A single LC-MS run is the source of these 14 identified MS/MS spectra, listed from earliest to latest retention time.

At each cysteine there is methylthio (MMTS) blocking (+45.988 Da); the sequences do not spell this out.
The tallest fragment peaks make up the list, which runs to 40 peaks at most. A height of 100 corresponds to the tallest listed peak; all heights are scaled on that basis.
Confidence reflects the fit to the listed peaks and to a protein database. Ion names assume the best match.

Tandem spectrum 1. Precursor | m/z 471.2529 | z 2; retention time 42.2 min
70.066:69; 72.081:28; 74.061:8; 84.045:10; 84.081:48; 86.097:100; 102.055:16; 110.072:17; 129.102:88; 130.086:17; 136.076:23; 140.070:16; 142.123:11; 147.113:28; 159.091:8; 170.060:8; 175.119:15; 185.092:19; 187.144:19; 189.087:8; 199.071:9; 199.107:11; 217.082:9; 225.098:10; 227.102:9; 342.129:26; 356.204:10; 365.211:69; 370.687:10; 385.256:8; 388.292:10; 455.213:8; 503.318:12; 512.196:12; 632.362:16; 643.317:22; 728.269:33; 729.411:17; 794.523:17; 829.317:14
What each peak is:
y1 147.113
y3 388.292
y4 503.318
y5 632.362
y6 729.411
y6^2 365.211
y1-H2O 129.102
y1-NH3 130.086
y6-H2O^2 356.204
a1 84.045
a2 185.092
TP internal 199.107
PE internal 227.102
PED internal 342.129
PEDL internal 455.213
immonium P 70.066
immonium T 74.061
immonium K-NH3 84.081
immonium L/I 86.097
immonium E 102.055
Potential peptides:
- (pyro)-QTPEDLKK, probable, 90%
Chemical formula: C41H68N10O15; Cleavages seen: 5 of 7; Precursor neutral mass: 940.491 Da

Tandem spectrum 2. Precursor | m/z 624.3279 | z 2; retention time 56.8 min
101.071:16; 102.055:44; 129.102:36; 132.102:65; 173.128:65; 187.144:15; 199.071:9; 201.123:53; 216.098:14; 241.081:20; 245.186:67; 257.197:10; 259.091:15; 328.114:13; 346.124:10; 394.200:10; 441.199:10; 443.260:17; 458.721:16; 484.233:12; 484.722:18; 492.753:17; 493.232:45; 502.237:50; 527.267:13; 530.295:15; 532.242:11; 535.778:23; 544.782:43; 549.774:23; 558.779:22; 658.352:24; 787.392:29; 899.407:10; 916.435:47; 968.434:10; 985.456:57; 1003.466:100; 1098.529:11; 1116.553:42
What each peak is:
y1 132.102
y2 245.186
b2 257.197
b4 443.260
b5 530.295
b6 658.352
b7 787.392
b7^2 394.200
b8 916.435
b8^2 458.721
b9 1003.466
b9^2 502.237
b10 1116.553
b10^2 558.779
b8-NH3 899.407
b9-H2O 985.456
b9-H2O^2 493.232
b10-H2O^2 549.774
SL-CO internal 173.128
SL internal 201.123
SQ internal 216.098
EE-H2O internal 241.081
EE internal 259.091
EES-H2O internal 328.114
EES internal 346.124
immonium Q 101.071
immonium E 102.055
Potential peptides:
- KKDASQEESLI, confident, 99%
Chemical formula: C52H90N14O21; Cleavages seen: 8 of 10; Precursor neutral mass: 1246.641 Da

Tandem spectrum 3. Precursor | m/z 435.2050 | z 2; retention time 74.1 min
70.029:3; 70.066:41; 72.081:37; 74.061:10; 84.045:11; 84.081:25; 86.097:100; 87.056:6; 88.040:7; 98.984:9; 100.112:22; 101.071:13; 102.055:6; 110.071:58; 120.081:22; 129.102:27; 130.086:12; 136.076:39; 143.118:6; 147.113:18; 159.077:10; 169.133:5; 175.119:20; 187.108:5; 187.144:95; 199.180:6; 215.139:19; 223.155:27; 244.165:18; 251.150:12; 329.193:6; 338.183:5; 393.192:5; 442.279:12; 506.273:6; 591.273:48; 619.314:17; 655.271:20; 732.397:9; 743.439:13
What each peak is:
y1 175.119
y3 393.192
y4 506.273
y5 655.271
b2 215.139
y3-CH4SO 329.193
y4-CH4SO 442.279
y5-CH4SO 591.273
a1 74.061
a2 187.144
immonium L/I 86.097
Potential peptides:
- TLCLAM(ox)R, confident, 98%
Chemical formula: C34H64N10O10S3; Cleavages seen: 4 of 6; Precursor neutral mass: 868.395 Da

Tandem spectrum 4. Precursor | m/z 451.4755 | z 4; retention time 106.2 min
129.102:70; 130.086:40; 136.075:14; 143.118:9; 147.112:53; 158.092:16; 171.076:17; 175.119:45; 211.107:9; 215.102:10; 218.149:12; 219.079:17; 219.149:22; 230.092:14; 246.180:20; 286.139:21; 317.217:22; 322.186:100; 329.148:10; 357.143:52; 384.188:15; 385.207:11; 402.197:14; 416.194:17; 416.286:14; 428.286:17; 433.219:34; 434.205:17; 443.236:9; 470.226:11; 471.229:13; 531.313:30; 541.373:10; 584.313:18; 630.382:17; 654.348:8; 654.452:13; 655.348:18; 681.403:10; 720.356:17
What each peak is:
y1 147.112
y2 218.149
y3 317.217
y6 681.403
b4 402.197
y1-H2O 129.102
y1-NH3 130.086
b4-H2O 384.188
Potential peptides:
- KGESLSECELHLNVAK, probable, 90%
Chemical formula: C75H127N21O26S2; Cleavages seen: 5 of 15; Precursor neutral mass: 1801.873 Da
Likely co-fragmented peptide: FVKPCVVDVAVK (3+, m/z 450.58): y2 246.180, y4 416.286, y5 531.313, y6 630.382, b6 720.356

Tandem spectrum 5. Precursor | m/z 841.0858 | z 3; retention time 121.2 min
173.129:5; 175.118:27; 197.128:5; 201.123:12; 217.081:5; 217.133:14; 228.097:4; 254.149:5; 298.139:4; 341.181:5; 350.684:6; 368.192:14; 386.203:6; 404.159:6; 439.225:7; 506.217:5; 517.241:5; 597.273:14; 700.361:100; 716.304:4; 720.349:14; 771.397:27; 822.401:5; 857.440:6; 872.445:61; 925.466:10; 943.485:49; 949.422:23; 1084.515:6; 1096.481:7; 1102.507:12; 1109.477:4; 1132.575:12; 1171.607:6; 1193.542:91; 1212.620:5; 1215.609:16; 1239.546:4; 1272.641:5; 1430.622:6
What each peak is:
y1 175.118
y4 506.217
y6 720.349
y8 949.422
y9 1096.481
y10 1193.542
y10^2 597.273
b12 1215.609
b3-H2O 228.097
b4-H2O 341.181
b8-H2O 771.397
b8-H2O^2 386.203
b11-H2O 1084.515
Potential peptides:
- ASSISTNKPESLIPFNDTIESDR, probable, 90%
Chemical formula: C107H173N29O41; Cleavages seen: 7 of 22; Precursor neutral mass: 2520.236 Da

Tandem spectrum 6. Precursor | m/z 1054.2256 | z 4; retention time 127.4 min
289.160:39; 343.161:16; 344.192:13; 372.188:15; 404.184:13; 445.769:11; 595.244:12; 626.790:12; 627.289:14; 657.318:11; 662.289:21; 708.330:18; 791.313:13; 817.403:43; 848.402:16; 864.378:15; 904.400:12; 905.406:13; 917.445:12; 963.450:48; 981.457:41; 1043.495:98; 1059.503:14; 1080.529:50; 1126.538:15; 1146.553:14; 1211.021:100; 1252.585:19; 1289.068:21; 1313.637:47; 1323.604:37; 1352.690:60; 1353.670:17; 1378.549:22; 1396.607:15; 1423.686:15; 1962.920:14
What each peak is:
y7 817.403
y9 1043.495
y22^2 1211.021
y24^2 1289.068
y26^2 1396.607
b3 343.161
b5 595.244
b6 708.330
b9 981.457
b10 1080.529
b12 1252.585
b12^2 626.790
b13 1323.604
b8-H2O 864.378
b9-H2O 963.450
VSQG internal 372.188
b12^2 isotope 627.289
Potential peptides:
- NDIHDLSSVVGDAVSQGVPDMDGQTTDSSKDPEPNSEDKK, probable, 90%
Chemical formula: C171H273N49O73S; Cleavages seen: 12 of 39; Precursor neutral mass: 4212.873 Da

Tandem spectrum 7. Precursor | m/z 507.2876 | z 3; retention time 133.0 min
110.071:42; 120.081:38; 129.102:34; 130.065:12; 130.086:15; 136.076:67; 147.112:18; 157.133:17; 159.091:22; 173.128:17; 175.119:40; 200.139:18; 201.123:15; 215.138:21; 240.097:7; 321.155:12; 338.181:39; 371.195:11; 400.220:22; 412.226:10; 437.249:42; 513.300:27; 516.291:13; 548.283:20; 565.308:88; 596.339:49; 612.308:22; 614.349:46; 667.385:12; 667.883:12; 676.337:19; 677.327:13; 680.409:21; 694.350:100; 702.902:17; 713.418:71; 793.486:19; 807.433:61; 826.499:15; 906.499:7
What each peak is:
y1 175.119
y2 338.181
y3 437.249
y4 565.308
y5 694.350
y6 807.433
y7 906.499
b4 400.220
b5 513.300
b6 614.349
b7 713.418
b8 826.499
y2-NH3 321.155
y4-NH3 548.283
y5-H2O 676.337
y5-NH3 677.327
b6-H2O 596.339
TV-CO internal 173.128
TV internal 201.123
IT internal 215.138
immonium Y 136.076
Potential peptides:
- KGDVITVLEQVYR, confident, 99%
Chemical formula: C68H114N18O21; Cleavages seen: 9 of 12; Precursor neutral mass: 1518.841 Da

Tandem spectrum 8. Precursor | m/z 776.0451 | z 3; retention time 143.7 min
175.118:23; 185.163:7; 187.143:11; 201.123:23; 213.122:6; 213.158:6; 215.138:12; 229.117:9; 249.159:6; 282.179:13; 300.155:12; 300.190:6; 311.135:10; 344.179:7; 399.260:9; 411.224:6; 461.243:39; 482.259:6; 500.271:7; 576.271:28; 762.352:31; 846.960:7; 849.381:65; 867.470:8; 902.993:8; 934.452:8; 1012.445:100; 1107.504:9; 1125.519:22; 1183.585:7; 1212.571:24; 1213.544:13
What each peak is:
y1 175.118
y4 461.243
y5 576.271
y6 762.352
y7 849.381
y8 1012.445
y9 1125.519
y10 1212.571
b3 300.190
b4 399.260
y9-H2O 1107.504
b3-H2O 282.179
b12-H2O 1183.585
LV-CO internal 185.163
SL internal 201.123
LV internal 213.158
VE internal 229.117
VEA internal 300.155
Potential peptides:
- VSLVEAQAMNASIYSWDNATR, confident, 99%
Chemical formula: C100H156N28O34S; Cleavages seen: 10 of 20; Precursor neutral mass: 2325.113 Da

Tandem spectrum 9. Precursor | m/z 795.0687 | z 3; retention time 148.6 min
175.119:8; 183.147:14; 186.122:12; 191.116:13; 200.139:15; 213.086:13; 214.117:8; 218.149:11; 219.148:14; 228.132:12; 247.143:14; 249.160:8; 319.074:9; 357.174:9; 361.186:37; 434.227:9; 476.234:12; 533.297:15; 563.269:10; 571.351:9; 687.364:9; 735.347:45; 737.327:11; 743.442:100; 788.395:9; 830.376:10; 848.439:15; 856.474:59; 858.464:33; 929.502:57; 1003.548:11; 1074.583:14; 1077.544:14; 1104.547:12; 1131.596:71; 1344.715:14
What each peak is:
y2 218.149
y4 434.227
y5 563.269
y7 735.347
y8 848.439
y10 1104.547
y2-H2O 200.139
Potential peptides:
- KPILNNFSM(ox)AFQQITAETDAK, probable, 90%
Chemical formula: C105H167N27O34S; Cleavages seen: 6 of 20; Precursor neutral mass: 2382.184 Da

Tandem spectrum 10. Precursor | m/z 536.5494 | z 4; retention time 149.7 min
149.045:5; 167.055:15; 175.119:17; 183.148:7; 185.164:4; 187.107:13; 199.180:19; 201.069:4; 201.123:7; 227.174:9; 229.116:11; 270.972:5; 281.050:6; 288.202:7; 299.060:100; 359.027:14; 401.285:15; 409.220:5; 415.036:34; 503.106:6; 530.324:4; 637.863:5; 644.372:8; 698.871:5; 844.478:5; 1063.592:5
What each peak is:
y1 175.119
y2 288.202
y3 401.285
y4 530.324
y5 644.372
b2 229.116
b9 1063.592
a2 201.123
Potential peptides:
- DLLDKIEHVPLPENEIIR, probable, 90%
Chemical formula: C96H159N25O30; Cleavages seen: 7 of 17; Precursor neutral mass: 2142.168 Da

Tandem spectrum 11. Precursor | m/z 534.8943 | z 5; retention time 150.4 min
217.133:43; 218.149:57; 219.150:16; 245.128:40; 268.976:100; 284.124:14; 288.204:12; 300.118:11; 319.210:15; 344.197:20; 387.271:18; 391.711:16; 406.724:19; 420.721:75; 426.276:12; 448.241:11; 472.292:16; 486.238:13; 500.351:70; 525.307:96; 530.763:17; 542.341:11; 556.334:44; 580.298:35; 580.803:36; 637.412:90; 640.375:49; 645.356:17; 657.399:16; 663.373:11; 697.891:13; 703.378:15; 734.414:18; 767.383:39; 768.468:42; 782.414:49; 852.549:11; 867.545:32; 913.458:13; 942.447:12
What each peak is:
y2 218.149
y6 645.356
y7 782.414
y7^2 391.711
y8 913.458
y9^2 530.763
y10^2 580.298
b5 640.375
b6 768.468
b9^2 556.334
b11^2 663.373
b12-H2O^2 697.891
PFV internal 344.197
KPFV internal 472.292
y10^2 isotope 580.803
Potential peptides:
- LREQLKPFVVDSVVFMHNAIEAK, probable, 90%
Chemical formula: C122H196N32O33S; Cleavages seen: 10 of 22; Precursor neutral mass: 2669.435 Da

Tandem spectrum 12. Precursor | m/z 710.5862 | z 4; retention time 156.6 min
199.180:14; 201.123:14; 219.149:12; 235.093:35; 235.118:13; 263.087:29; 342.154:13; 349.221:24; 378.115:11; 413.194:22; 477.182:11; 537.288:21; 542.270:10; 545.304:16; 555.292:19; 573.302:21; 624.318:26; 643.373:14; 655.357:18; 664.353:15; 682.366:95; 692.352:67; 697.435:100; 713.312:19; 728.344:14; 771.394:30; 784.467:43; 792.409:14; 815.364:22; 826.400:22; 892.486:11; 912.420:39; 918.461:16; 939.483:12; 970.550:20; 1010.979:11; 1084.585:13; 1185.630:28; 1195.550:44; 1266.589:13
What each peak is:
y5 728.344
y6 815.364
y7 912.420
y9 1195.550
y10 1266.589
y16^2 1010.979
Potential peptides:
- FNDESIIIGYFHHAPWPSNEYFR, probable, 90%
Chemical formula: C135H179N33O36; Cleavages seen: 6 of 22; Precursor neutral mass: 2838.316 Da

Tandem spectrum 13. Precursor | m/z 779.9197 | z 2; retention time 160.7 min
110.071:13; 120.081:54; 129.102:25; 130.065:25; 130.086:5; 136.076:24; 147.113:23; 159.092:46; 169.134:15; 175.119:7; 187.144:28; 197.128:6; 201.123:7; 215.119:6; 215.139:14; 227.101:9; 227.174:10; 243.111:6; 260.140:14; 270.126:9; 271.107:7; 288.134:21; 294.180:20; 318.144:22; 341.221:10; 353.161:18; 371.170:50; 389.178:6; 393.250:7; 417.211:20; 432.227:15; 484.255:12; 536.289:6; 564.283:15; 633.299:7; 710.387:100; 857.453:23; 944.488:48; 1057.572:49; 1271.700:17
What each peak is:
y1 147.113
y2 294.180
y3 393.250
y6 710.387
y7 857.453
y8 944.488
y9 1057.572
y11 1271.700
b2 288.134
b3 389.178
y1-H2O 129.102
y1-NH3 130.086
b2-H2O 270.126
b3-H2O 371.170
b4-H2O 484.255
a2 260.140
TI-CO internal 187.144
TI-H2O internal 197.128
IS internal 201.123
TI internal 215.139
II internal 227.174
PGY internal 318.144
PGYV internal 417.211
PGYVF internal 564.283
immonium F 120.081
immonium Y 136.076
immonium W 159.092
Potential peptides:
- WTTIISFPGYVFK, confident, 99%
Chemical formula: C79H111N15O18; Cleavages seen: 9 of 12; Precursor neutral mass: 1557.825 Da

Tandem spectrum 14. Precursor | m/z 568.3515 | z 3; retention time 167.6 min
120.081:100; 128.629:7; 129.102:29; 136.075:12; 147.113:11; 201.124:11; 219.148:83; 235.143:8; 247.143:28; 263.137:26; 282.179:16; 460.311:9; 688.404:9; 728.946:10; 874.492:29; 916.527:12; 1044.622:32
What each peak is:
y1 147.113
y4 460.311
y8 916.527
y9 1044.622
y13^2 728.946
b2 247.143
y1-H2O 129.102
a2 219.148
VT internal 201.124
immonium F 120.081
Potential peptides:
- FVVTVIKDLLDLTVK, probable, 90%
Chemical formula: C81H139N17O22; Cleavages seen: 5 of 14; Precursor neutral mass: 1702.033 Da

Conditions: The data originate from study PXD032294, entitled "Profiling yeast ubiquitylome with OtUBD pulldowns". The sample material stems from Saccharomyces cerevisiae. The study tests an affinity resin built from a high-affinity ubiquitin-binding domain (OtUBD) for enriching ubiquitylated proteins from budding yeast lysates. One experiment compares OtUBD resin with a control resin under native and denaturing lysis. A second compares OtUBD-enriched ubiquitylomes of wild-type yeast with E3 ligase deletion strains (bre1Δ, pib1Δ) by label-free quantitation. Sample conditions: material: whole cell lysate, affinity pulldown eluate; medium: YPD; time: mid-exponential phase. Proteins were cut into peptides with trypsin. MS instrument: Q Exactive.